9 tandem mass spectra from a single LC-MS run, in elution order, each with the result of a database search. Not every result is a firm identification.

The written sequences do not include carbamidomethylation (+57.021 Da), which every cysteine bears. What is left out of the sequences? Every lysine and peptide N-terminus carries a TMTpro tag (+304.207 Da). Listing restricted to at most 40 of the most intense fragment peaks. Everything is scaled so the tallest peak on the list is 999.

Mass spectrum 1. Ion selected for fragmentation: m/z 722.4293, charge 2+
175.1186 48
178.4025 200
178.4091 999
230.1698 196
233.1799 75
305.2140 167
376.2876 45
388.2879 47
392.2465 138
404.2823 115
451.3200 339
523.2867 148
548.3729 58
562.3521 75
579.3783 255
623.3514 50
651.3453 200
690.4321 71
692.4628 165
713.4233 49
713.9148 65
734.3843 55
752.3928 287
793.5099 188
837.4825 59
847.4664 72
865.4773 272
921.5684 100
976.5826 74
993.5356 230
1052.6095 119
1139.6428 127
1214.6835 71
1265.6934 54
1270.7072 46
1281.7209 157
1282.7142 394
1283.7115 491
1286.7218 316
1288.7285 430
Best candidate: SMQTIQK
Est. probability: 99%
Mods: only the fixed ones
Protein: Keratin, type I cytoskeletal 18 (KRT18, P05783)
Position in protein: 401-407
Taxon: Homo sapiens
Order not fixed by the main ion series: none
Peak identities:
305.2140,tag ion
392.2465,b1
451.3200,y1
523.2867,b2
562.3521,y2-NH3
579.3783,y2
623.3514,a3
651.3453,b3
692.4628,y3
713.4233,parent-H2O²⁺
713.9148,parent-NH3²⁺
734.3843,b4-H2O
752.3928,b4
793.5099,y4
837.4825,a5
847.4664,b5-H2O
865.4773,b5
921.5684,y5
993.5356,b6
1052.6095,y6

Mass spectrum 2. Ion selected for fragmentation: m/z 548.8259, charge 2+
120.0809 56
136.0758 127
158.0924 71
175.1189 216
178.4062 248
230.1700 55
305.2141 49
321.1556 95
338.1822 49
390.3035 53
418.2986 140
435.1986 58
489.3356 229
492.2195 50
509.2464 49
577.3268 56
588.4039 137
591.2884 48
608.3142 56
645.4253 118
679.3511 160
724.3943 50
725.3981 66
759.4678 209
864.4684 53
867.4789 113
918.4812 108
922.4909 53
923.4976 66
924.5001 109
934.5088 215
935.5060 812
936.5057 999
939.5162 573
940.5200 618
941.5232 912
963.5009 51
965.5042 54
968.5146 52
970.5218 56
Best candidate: LAVGNYR
Est. probability: 99%
Mods: only the fixed ones
Protein: Mitochondrial fission 1 protein (FIS1, Q9Y3D6)
Position in protein: 77-83
Taxon: Homo sapiens
Order not fixed by the main ion series: none
Peak identities:
136.0758,Y immonium
158.0924,y1-NH3
175.1189,y1
305.2141,tag ion
321.1556,y2-NH3
338.1822,y2
390.3035,a1
418.2986,b1
435.1986,y3-NH3
489.3356,b2
492.2195,y4-NH3
509.2464,y4
588.4039,b3
591.2884,y5-NH3
608.3142,y5
645.4253,b4
679.3511,y6
759.4678,b5

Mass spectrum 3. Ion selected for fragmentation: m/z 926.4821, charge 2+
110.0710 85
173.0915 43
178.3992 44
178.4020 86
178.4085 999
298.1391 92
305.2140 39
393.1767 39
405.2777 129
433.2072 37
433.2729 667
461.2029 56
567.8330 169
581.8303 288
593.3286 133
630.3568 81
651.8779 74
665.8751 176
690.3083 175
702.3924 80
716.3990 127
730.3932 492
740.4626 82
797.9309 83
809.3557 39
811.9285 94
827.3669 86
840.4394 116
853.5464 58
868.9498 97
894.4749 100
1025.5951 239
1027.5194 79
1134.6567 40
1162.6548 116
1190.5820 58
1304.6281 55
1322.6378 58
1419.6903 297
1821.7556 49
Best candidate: QPPLLGDHPAEYGGP
Est. probability: 99%
Mods: only the fixed ones
Protein: Heterogeneous nuclear ribonucleoprotein L (HNRNPL, P14866)
Position in protein: 306-320
Taxon: Homo sapiens
Order not fixed by the main ion series: P3-L4, G6-D7
Peak identities:
110.0710,H immonium
173.0915,y2
298.1391,PAE internal
305.2140,tag ion
393.1767,y4
405.2777,a1
433.2729,b1
461.2029,PAEY internal
581.8303,b8²⁺
593.3286,PPLLGD internal
630.3568,b9²⁺
665.8751,b10²⁺
690.3083,y7
730.3932,b11²⁺
740.4626,b4
809.3557,y8-H2O
811.9285,b12²⁺
827.3669,y8
840.4394,b13²⁺
853.5464,b5
868.9498,b14²⁺
1025.5951,b7
1134.6567,a8
1162.6548,b8
1304.6281,y13-H2O
1322.6378,y13
1419.6903,y14

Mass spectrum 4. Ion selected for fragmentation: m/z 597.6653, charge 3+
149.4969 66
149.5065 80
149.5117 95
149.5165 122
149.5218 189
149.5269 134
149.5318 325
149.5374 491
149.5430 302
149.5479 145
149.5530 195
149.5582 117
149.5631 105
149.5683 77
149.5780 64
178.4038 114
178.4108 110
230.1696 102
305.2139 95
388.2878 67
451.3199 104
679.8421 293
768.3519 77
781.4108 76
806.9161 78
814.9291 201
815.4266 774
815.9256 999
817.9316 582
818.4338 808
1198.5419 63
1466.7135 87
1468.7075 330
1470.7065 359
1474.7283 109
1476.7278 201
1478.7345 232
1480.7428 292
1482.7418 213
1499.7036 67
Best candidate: unidentified

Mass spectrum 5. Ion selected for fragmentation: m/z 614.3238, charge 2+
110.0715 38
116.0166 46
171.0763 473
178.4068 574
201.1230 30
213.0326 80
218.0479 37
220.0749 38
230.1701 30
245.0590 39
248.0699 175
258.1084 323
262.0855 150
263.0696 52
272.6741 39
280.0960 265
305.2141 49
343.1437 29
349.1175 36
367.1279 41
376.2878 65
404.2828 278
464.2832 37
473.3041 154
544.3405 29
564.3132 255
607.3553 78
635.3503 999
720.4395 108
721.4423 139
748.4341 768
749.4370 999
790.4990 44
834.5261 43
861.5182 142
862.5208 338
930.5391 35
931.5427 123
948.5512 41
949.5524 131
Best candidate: VCALLSCT
Est. probability: 99%
Mods: only the fixed ones
Protein: Aldo-keto reductase family 1 member B1 (AKR1B1, P15121)
Position in protein: 298-305
Taxon: Homo sapiens
Order not fixed by the main ion series: C7-T8
Peak identities:
201.1230,LS internal
220.0749,SC-CO internal
248.0699,SC internal
262.0855,y2-H2O
280.0960,y2
305.2141,tag ion
349.1175,y3-H2O
367.1279,y3
376.2878,a1
404.2828,b1
564.3132,b2
607.3553,a3
635.3503,b3
720.4395,a4
748.4341,b4
861.5182,b5
930.5391,b6-H2O
948.5512,b6

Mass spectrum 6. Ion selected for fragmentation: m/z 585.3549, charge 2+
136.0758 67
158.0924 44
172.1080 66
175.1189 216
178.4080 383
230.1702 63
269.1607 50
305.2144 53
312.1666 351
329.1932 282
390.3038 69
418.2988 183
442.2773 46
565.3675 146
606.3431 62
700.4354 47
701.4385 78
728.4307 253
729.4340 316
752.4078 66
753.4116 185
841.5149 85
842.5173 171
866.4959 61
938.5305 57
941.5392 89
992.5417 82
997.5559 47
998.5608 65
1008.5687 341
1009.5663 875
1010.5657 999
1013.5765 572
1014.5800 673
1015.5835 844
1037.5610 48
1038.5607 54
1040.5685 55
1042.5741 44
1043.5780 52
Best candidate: LFYIPGR
Est. probability: 98%
Mods: only the fixed ones
Protein: Pinin (PNN, Q9H307)
Position in protein: 241-247
Taxon: Homo sapiens
Order not fixed by the main ion series: P5-G6
Peak identities:
136.0758,Y immonium
158.0924,y1-NH3
175.1189,y1
305.2144,tag ion
312.1666,y3-NH3
329.1932,y3
390.3038,a1
418.2988,b1
442.2773,y4
565.3675,b2
700.4354,a3
728.4307,b3
752.4078,y6
841.5149,b4

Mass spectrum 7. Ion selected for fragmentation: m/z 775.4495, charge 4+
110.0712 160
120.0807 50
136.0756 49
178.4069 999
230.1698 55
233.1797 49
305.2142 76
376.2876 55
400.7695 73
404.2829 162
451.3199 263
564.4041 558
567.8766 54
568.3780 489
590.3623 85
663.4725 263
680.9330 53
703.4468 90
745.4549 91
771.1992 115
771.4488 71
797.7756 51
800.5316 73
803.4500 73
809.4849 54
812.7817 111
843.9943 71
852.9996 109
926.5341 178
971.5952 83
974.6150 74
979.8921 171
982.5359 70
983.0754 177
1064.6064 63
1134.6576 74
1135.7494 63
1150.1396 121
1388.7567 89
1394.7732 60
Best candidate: VWIKPGAEQSFLYGNHVLK
Est. probability: 90%
Mods: only the fixed ones
Protein: 60S ribosome subunit biogenesis protein NIP7 homolog (NIP7, Q9Y221)
Position in protein: 97-115
Taxon: Homo sapiens
Order not fixed by the main ion series: P5-A7, G14-N15
Peak identities:
110.0712,H immonium
120.0807,F immonium
136.0756,Y immonium
305.2142,tag ion
376.2876,a1
400.7695,y4²⁺
404.2829,b1
451.3199,y1
564.4041,y2
568.3780,b4²⁺
590.3623,b2
663.4725,y3
680.9330,b7²⁺
703.4468,b3
745.4549,b8²⁺
771.1992,parent-NH3⁴⁺
771.4488,parent-NH3⁴⁺ isotope
800.5316,y4
809.4849,b9²⁺
812.7817,b16³⁺
843.9943,b10-H2O²⁺
852.9996,b10²⁺
926.5341,b11²⁺
971.5952,y6
982.5359,y15²⁺
983.0754,b12²⁺
1064.6064,b13²⁺
1134.6576,y7
1135.7494,b4
1150.1396,b15²⁺

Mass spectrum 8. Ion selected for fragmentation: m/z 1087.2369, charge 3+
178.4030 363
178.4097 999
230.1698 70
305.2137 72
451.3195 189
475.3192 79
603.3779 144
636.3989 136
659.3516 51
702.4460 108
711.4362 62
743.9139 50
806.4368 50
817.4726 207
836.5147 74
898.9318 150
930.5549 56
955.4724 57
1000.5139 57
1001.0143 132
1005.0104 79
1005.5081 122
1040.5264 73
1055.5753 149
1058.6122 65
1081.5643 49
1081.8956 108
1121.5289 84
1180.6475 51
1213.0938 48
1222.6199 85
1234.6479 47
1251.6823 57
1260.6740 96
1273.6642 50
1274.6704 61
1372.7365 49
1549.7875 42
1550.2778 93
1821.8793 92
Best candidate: GLQVDLQSDGAAAEDIVASEQSLGQK, carrying a sodium ion in place of a proton (+21.982 Da) at an undetermined site
Est. probability: 40%
Could also be: another sequence or form [60%]
Peak identities:
305.2137,tag ion
451.3195,y1
475.3192,b2
603.3779,b3
636.3989,y3
702.4460,b4
817.4726,b5
836.5147,y5
930.5549,b6
1000.5139,y17²⁺
1001.0143,y17²⁺ isotope
1058.6122,b7
1081.5643,parent-NH3³⁺
1081.8956,parent-NH3³⁺ isotope
1180.6475,y8
1234.6479,y9-NH3
1251.6823,y9
1260.6740,b9

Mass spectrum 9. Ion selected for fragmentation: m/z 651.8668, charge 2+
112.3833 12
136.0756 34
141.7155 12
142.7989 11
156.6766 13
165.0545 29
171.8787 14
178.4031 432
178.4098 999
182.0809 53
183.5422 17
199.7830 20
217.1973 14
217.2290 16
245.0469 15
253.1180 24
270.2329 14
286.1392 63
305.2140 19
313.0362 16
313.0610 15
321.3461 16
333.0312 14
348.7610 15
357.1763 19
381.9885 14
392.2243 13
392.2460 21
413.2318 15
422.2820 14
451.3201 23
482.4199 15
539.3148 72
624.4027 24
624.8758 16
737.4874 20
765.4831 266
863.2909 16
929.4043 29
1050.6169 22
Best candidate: SFLLLGDAY
Est. probability: 99%
Mods: only the fixed ones
Protein: Tetratricopeptide repeat protein 21B (TTC21B, Q7Z4L5)
Position in protein: 724-732
Taxon: Homo sapiens
Order not fixed by the main ion series: L5-D7
Peak identities:
136.0756,Y immonium
182.0809,y1
253.1180,y2
286.1392,LGD internal
305.2140,tag ion
357.1763,LGDA internal
392.2460,b1
539.3148,b2
624.4027,a3
737.4874,a4
765.4831,b4
1050.6169,b7

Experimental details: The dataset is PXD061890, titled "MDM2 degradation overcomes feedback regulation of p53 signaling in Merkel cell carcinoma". The sample was sourced from Homo sapiens. Proteins were subjected to digestion with trypsin. Spectra were recorded on Orbitrap Fusion Lumos using HCD fragmentation.